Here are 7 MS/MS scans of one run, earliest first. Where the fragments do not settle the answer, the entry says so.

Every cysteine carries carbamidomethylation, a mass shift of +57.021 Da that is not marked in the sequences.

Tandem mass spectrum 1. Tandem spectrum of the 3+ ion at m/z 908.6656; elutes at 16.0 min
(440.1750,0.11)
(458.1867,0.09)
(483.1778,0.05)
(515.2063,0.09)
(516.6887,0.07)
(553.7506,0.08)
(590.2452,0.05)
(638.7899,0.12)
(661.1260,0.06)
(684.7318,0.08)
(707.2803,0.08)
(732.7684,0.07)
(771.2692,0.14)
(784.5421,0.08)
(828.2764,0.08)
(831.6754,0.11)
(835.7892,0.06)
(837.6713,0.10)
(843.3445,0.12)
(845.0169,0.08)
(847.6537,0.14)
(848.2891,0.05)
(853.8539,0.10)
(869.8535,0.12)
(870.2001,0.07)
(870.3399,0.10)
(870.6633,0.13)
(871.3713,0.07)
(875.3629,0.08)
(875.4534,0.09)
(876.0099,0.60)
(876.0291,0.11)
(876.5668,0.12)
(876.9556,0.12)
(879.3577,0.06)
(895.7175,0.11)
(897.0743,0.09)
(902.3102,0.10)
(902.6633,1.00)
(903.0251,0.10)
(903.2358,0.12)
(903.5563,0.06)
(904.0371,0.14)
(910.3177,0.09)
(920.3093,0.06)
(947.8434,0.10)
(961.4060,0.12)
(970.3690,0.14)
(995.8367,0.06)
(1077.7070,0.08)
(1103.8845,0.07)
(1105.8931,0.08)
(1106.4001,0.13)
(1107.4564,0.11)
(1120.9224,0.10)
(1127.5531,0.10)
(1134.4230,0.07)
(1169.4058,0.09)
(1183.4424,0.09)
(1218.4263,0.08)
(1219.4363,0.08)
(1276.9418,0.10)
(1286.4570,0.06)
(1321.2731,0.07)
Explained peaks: 553.7506 y9²⁺ | 771.2692 y12²⁺ +S(+79.97)TS(+79.97) | 835.7892 y13²⁺ +E | 1169.4058 y20²⁺ | 458.1867 b5 | 515.2063 b6 +G | 1183.4424 b12 | 995.8367 b18²⁺ | 638.7899 y11-H3PO4²⁺ | 970.3690 y16-H3PO4²⁺ | 440.1750 b5-H2O | 876.0099 precursor-H3PO4³⁺ | 902.6633 precursor-H2O³⁺ | 483.1778 int(DHET)
Rank 1: EGEAAGGDHETES(+79.97)TS(+79.97)DKETDIDDR
Assignment confidence: 0.55
Could also be: EGEAAGGDHETES(+79.97)T(+79.97)SDKETDIDDR, probability 0.10; EGEAAGGDHETES(+79.97)TSDKET(+79.97)DIDDR, probability 0.10; EGEAAGGDHETEST(+79.97)S(+79.97)DKETDIDDR, probability 0.05; other, probability 0.20

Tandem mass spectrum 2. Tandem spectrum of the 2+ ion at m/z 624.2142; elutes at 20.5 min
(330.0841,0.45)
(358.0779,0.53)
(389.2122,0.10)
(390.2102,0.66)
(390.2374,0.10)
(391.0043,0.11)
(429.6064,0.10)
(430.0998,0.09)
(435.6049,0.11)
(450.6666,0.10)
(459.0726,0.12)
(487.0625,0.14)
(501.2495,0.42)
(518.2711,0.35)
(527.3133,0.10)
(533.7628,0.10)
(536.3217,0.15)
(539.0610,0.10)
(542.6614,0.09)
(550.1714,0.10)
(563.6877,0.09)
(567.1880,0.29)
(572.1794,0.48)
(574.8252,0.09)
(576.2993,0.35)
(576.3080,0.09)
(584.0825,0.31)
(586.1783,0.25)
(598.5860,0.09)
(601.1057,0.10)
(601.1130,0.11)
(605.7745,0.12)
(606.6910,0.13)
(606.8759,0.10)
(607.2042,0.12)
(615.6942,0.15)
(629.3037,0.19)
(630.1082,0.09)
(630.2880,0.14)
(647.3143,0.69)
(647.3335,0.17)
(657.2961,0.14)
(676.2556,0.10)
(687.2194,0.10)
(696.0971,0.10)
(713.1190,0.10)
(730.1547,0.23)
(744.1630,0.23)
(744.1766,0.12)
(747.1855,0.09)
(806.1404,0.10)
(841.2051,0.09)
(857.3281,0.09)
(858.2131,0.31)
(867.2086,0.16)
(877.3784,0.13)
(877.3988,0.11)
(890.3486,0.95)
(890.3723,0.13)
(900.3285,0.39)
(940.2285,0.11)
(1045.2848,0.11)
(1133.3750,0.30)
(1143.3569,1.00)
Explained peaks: 390.2102 y3 +WGK | 518.2711 y4 +Q | 647.3143 y5 +E | 890.3486 y6 +Y(+79.97) | 1133.3750 y7 +Y(+79.97) | 567.1880 y7²⁺ | 358.0779 b2 +NY(+79.97) | 601.1130 b3 +Y(+79.97) | 730.1547 b4 +E | 858.2131 b5 +Q | 501.2495 y4-NH3 | 629.3037 y5-H2O | 630.2880 y5-NH3 | 584.0825 b3-NH3 | 713.1190 b4-NH3 | 330.0841 a2 | 615.6942 precursor-NH3²⁺ | 687.2194 int(Y(+79.97)EQW) | 744.1630 int(Y(+79.97)Y(+79.97)EQ)
Rank 1: NY(+79.97)Y(+79.97)EQWGK
Assignment confidence: 0.99
PTMs: phosphorylation on Y2 and phosphorylation on Y3 | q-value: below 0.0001 | Residues the ladder does not order: W6-K8

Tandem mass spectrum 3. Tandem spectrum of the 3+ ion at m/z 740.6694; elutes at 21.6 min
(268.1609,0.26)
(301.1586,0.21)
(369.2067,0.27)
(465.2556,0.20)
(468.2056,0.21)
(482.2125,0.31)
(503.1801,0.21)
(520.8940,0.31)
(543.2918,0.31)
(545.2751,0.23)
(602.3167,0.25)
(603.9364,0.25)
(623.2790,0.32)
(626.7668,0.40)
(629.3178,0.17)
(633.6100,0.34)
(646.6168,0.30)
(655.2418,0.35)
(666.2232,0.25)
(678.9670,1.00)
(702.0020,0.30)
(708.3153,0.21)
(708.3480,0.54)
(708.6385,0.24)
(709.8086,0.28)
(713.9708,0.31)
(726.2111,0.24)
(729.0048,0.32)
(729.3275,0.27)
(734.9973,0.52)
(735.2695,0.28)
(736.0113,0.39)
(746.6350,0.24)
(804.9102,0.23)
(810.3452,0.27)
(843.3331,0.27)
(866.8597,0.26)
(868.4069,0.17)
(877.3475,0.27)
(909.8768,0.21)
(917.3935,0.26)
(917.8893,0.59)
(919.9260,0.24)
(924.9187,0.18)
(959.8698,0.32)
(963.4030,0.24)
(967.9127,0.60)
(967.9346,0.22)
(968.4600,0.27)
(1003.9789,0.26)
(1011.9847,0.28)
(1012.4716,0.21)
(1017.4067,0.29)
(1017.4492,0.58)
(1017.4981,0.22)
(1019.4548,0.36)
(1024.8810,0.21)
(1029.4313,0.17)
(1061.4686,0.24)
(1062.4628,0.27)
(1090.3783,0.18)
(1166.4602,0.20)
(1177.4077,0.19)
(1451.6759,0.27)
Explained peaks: 866.8597 y16²⁺ | 917.3935 y17²⁺ +T | 967.9127 y18²⁺ +T | 1017.4492 y19²⁺ +V | 602.3167 b6 | 1017.4981 y10-H3PO4 | 868.4069 y17-H3PO4²⁺ | 968.4600 y19-H3PO4²⁺ | 1011.9847 y20-H3PO4²⁺ | 268.1609 b3-H2O | 369.2067 b4-H2O | 734.9973 precursor-NH3³⁺
Rank 1: VSVTTNTTDSVSDEEKVS(+79.97)GGK
Assignment confidence: 0.40
Could also be: VSVTTNTTDSVS(+79.97)DEEKVSGGK, probability 0.35; VSVTTNTTDS(+79.97)VSDEEKVSGGK, probability 0.10; other, probability 0.15

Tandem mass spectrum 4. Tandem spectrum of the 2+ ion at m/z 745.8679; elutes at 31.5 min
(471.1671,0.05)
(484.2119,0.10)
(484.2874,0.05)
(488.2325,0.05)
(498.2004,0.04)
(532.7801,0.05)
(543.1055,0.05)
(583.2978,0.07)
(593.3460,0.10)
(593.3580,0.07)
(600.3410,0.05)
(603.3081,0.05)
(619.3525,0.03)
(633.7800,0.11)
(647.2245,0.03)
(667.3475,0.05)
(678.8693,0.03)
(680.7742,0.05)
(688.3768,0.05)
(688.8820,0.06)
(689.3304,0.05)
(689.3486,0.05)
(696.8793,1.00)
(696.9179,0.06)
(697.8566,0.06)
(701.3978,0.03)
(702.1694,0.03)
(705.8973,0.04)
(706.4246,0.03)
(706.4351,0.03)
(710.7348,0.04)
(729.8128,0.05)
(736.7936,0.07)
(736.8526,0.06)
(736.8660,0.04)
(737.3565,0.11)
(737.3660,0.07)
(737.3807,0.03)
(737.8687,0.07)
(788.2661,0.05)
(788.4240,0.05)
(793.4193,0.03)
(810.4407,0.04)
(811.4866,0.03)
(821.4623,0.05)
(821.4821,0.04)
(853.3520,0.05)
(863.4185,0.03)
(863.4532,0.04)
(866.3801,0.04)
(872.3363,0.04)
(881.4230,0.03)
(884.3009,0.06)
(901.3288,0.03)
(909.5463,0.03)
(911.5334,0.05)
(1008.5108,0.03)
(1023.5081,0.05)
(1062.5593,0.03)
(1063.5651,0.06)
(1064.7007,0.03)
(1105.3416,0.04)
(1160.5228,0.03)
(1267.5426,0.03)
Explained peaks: 498.2004 y4 | 484.2119 b4 | 793.4193 b7 +VPL | 1160.5228 b10 +SLS(+79.97) | 600.3410 y6-H3PO4 | 909.5463 y9-H3PO4 | 863.4185 b8-NH3 | 1062.5593 b10-H3PO4 | 696.8793 precursor-H3PO4²⁺ | 736.8660 precursor-H2O²⁺ | 737.3565 precursor-NH3²⁺ | 737.3660 precursor-H2O²⁺+i | 737.8687 precursor-H2O²⁺+2i
Rank 1: RPDDVPLSLS(+79.97)PSK
Assignment confidence: 0.70
Could also be: RPDDVPLS(+79.97)LSPSK, probability 0.10; RPDDVPLSLSPS(+79.97)K, probability 0.10

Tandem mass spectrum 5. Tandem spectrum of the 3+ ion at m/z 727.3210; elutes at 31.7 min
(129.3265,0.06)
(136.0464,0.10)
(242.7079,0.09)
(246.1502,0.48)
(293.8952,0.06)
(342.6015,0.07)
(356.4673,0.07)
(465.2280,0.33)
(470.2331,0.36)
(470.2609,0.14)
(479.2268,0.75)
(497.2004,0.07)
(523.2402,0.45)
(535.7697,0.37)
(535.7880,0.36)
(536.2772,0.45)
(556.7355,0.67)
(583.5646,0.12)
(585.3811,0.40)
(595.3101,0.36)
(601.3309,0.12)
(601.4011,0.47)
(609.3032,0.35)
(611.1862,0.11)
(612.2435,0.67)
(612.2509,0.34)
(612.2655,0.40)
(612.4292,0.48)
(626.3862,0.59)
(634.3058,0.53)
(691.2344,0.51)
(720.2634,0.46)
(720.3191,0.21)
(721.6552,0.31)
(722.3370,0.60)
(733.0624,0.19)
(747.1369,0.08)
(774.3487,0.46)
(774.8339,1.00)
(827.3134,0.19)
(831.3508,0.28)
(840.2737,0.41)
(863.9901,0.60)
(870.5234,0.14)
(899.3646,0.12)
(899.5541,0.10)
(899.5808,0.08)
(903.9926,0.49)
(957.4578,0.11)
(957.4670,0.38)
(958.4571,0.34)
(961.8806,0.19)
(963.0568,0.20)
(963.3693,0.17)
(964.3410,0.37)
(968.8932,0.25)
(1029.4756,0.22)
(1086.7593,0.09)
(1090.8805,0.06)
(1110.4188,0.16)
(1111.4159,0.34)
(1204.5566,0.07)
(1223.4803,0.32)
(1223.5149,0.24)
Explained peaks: 720.3191 y6 | 1110.4188 y8 +FY(+79.97) | 1223.5149 y9 +L | 612.2509 y9²⁺ | 899.3646 y15²⁺ | 634.3058 b6 | 957.4578 b9 +PPE | 479.2268 b9²⁺ | 535.7697 b10²⁺ +L | 609.3032 b11²⁺ +F | 470.2331 b9-H2O²⁺ | 721.6552 precursor-NH3³⁺
Rank 1: RPEHGGPPELFY(+79.97)DETEAR
Assignment confidence: 0.90
PTMs: phosphorylation on Y12 | Residues the ladder does not order: R1-E3, H4-G6, P7-E9, D13-R18

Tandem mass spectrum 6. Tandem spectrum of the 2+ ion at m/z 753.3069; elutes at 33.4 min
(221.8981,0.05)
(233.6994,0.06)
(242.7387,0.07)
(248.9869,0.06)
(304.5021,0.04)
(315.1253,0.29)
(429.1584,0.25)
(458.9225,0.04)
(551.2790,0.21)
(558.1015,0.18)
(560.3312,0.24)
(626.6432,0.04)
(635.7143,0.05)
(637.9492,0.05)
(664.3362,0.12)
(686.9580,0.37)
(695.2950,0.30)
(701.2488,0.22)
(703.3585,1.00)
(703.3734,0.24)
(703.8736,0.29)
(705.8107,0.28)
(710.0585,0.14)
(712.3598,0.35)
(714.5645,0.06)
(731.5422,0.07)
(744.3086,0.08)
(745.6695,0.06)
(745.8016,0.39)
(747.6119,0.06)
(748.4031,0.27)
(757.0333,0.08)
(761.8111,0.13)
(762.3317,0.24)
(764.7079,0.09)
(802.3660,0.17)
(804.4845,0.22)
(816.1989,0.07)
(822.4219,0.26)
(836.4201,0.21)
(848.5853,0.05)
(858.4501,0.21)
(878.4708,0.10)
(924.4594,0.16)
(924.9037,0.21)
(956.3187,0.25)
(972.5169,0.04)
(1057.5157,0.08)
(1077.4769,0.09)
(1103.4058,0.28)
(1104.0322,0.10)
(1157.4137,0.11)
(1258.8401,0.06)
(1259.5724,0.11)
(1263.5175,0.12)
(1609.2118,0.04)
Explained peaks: 664.3362 y5 | 1077.4769 y8 +Y(+79.97)AV | 429.1584 b3 +GKY(+79.97) | 956.3187 b7 | 1103.4058 b8 +F | 744.3086 precursor-H2O²⁺
Rank 1: GKY(+79.97)Y(+79.97)AVNFPMR
Assignment confidence: 0.90
PTMs: phosphorylation on Y3 and phosphorylation on Y4 | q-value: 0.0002 | Residues the ladder does not order: G1-Y3, Y4-V6, P9-R11

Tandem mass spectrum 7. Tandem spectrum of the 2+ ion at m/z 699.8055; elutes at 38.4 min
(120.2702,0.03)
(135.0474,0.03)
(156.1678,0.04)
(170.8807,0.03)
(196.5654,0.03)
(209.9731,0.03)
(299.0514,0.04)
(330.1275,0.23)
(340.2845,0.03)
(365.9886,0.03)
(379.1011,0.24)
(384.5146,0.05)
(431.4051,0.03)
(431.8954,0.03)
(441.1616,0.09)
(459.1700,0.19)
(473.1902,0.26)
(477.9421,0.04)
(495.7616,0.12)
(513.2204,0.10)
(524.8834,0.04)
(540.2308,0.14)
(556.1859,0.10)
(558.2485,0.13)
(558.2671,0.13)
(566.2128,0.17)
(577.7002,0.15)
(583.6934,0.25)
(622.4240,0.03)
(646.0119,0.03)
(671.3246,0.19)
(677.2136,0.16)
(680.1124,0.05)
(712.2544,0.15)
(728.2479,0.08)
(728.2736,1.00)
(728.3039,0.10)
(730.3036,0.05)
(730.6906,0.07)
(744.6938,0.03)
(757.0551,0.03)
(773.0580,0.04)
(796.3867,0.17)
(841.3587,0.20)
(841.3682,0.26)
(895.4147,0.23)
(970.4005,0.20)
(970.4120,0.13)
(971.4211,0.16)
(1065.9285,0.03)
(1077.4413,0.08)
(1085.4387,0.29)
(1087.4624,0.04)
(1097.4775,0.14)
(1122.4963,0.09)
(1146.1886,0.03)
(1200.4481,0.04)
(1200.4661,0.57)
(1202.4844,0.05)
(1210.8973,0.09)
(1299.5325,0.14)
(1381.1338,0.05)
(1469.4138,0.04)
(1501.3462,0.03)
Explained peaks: 841.3682 y5 | 970.4120 y6 +E | 1085.4387 y7 +D | 1200.4661 y8 +D | 1299.5325 y9 +V | 558.2485 b5 | 671.3246 b6 +I | 540.2308 b5-H2O | 473.1902 int(DDEI) | 971.4211 y6+i
Rank 1: VVDDEIYY(+79.97)FR
Assignment confidence: 0.65
Could also be: VVDDEIY(+79.97)YFR, probability 0.30

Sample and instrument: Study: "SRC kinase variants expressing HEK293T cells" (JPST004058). Biological source: Homo sapiens. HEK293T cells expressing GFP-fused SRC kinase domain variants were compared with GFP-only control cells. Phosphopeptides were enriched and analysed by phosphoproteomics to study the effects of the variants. Lysate digested with EasyPep Mini kit; phosphopeptides enriched with High-Select TiO2 kit; LC-MS/MS. Sample details: strain: HEK293T; material: cell lysate; extract: TiO2 phosphopeptide enrichment. The peptides come from proteins digested with trypsin.